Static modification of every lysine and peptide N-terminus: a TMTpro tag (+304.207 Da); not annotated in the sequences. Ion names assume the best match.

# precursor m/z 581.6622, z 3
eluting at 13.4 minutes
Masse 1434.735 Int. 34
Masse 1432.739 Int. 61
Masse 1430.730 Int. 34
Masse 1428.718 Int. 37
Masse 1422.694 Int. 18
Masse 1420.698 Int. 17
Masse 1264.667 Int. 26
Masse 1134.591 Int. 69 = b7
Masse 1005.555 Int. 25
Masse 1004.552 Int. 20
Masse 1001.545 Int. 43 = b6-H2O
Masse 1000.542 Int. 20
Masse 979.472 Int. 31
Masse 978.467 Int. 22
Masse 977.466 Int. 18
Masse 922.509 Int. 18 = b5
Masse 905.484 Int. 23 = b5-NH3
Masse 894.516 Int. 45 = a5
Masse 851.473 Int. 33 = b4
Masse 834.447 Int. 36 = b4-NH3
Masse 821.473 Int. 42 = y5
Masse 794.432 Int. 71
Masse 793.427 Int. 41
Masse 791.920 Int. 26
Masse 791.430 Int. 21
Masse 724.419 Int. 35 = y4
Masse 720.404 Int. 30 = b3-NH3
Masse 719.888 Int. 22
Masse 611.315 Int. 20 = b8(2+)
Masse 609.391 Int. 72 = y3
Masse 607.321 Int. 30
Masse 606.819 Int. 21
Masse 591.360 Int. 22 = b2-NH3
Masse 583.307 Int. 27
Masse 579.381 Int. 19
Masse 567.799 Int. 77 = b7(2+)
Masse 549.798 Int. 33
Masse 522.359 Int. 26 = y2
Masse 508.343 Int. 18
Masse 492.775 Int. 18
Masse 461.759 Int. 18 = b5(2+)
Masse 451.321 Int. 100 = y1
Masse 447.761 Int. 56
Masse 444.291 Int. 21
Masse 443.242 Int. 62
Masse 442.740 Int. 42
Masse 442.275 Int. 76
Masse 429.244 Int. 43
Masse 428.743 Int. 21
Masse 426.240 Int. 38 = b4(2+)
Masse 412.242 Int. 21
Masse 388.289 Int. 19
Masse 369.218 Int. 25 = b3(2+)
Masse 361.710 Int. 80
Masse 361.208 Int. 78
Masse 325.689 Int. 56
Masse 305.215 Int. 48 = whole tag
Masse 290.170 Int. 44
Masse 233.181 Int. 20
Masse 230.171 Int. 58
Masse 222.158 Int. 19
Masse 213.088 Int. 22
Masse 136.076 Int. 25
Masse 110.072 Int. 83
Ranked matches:
1. RFENAPDSAK, probability 0.99
Modified residues: only the fixed ones | Formula: C64[13C]14H125N17[15N]4O23 | Calculated mass: 1741.9608 Da | Precursor mass error: +2.3 ppm | Matched intensity: 35% | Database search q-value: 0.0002 | Organism: Mus musculus | Order not shown by the fragments: R1-E3

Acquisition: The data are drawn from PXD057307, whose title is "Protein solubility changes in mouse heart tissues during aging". This one is from Mus musculus. Recorded for this sample: material: heart tissue; fraction: 31. Digested with trypsin. Spectra were recorded on Q Exactive HF using HCD fragmentation.